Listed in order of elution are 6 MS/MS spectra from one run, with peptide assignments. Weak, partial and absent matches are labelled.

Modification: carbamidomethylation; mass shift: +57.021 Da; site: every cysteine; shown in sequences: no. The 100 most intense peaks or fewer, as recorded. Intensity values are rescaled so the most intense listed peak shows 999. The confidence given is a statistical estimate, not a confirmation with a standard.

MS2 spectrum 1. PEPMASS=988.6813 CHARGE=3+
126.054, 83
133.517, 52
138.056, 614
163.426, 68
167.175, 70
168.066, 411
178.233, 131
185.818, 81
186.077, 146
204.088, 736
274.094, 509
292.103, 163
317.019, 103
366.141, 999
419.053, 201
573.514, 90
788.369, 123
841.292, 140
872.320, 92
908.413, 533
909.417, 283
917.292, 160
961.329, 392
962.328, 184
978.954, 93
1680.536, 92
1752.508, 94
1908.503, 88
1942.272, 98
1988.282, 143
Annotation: none
Top candidate: no reliable match
Observed mass: 2963.022 Da

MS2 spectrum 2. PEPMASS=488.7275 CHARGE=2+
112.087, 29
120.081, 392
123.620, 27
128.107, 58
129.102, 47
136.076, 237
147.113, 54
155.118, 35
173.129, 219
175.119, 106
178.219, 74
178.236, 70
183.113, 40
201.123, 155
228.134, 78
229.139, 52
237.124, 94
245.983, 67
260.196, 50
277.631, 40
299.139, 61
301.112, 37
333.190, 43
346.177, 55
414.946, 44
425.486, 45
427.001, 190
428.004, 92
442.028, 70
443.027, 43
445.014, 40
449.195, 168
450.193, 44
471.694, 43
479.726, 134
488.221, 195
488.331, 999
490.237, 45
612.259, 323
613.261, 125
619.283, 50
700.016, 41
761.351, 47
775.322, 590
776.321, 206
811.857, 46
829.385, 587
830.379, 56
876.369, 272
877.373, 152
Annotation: none
Top candidate: unknown
Observed mass: 975.440 Da

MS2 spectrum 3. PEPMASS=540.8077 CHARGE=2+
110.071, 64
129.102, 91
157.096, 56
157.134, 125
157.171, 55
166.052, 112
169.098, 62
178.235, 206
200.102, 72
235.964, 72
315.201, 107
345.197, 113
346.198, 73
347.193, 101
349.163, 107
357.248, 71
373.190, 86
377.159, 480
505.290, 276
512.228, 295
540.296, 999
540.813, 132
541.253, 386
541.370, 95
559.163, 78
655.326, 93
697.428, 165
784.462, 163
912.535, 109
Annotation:
y3	315.201
y7	697.428
y8	784.462
y10(2+)	505.290
b2	169.098
y1-18	129.102
Top candidate: APQSPTLAPAK [good]
PTMs: none | Molecular formula: C48H81N13O15 | Precursor mass error: +3.1 ppm | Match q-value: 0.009 | Observed mass: 1079.601 Da

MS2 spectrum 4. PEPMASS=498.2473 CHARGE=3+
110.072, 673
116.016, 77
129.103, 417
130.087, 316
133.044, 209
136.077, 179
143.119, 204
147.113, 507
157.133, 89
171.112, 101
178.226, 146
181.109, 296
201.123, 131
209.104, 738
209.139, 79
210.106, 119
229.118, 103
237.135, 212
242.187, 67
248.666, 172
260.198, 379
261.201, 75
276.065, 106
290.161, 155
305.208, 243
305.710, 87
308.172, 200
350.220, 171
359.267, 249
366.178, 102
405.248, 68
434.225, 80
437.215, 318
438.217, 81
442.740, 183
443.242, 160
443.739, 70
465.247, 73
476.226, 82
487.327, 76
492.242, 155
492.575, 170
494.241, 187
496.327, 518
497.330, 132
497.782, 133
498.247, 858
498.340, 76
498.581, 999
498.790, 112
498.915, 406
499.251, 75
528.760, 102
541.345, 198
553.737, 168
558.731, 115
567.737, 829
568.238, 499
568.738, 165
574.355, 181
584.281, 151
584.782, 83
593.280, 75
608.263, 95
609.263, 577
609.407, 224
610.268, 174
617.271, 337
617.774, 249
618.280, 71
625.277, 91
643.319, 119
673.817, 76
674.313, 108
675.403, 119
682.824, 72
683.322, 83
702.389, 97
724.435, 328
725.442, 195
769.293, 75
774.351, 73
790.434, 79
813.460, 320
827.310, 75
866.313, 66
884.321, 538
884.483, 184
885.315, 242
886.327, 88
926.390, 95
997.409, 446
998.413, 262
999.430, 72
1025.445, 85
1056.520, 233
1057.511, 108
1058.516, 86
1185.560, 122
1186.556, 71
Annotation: none
Top candidate: no confident match
Observed mass: 1491.720 Da

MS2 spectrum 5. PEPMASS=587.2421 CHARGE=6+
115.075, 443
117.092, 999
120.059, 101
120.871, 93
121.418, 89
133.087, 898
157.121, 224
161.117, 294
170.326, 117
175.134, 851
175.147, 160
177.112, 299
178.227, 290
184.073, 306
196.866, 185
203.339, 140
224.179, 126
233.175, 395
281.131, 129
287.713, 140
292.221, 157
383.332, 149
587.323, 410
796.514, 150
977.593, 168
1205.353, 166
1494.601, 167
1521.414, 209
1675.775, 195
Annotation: none
Top candidate: unassigned
Observed mass: 3517.409 Da

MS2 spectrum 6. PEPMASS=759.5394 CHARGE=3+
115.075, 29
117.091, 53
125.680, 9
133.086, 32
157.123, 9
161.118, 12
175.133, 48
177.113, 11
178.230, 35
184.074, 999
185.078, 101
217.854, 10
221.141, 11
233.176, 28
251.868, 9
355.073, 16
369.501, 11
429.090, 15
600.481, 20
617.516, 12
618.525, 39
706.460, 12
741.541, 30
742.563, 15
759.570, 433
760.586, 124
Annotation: none
Top candidate: unknown
Observed mass: 2275.596 Da

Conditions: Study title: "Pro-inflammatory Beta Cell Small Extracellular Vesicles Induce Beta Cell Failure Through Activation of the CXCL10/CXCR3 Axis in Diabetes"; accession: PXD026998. The sample originates from Mus musculus. Protease: trypsin. Acquisition: HCD on Orbitrap Fusion Lumos.